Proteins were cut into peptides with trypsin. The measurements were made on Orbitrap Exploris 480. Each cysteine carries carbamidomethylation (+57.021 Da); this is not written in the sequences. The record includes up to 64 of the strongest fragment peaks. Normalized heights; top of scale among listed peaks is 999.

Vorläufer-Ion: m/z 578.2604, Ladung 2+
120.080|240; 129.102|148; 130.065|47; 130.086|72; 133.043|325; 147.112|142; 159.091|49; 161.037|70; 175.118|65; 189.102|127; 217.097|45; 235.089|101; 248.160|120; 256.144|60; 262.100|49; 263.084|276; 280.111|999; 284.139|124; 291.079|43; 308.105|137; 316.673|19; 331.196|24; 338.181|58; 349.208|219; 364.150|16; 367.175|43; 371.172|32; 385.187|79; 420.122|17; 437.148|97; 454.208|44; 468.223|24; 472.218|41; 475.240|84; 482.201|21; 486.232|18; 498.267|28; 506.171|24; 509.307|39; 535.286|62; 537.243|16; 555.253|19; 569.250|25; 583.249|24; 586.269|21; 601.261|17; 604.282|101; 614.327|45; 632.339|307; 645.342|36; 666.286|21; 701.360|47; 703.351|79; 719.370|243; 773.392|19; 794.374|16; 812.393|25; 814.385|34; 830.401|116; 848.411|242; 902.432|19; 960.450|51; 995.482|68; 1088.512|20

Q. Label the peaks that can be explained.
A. y1 +K (147.112), y2 +T (248.160), y3 +T (349.208), y4 +W (535.286), y5 +P (632.339), y5^2 (316.673), y6 +S (719.370), y7 +E (848.411), y8 +F (995.482), b2 +CF (308.105), b3 +E (437.148), y1-H2O (129.102), y1-NH3 (130.086), y3-H2O (331.196), y5-H2O (614.327), y6-H2O (701.360), y7-H2O (830.401), b4-H2O (506.171), a1 (133.043), a2 (280.111), precursor-H2O^2 (569.250), int PW-CO (256.144), int PW (284.139), int FES (364.150), int PWT-H2O (367.175), int SPW (371.172), int PWT (385.187), int SPWT (472.218), int PWTT (486.232), immonium F (120.080), immonium W (159.091)

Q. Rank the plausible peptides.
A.
  CFESPWTTK	99%
Another precursor seems to contribute: KPGQSFQEQVEHYR [z=3] - y1 (175.118), y2 (338.181), y3 (475.240), b5 (498.267), y4 (604.282), y5 (703.351), b7 (773.392), b8 (902.432), y7 (960.450), y8 (1088.512)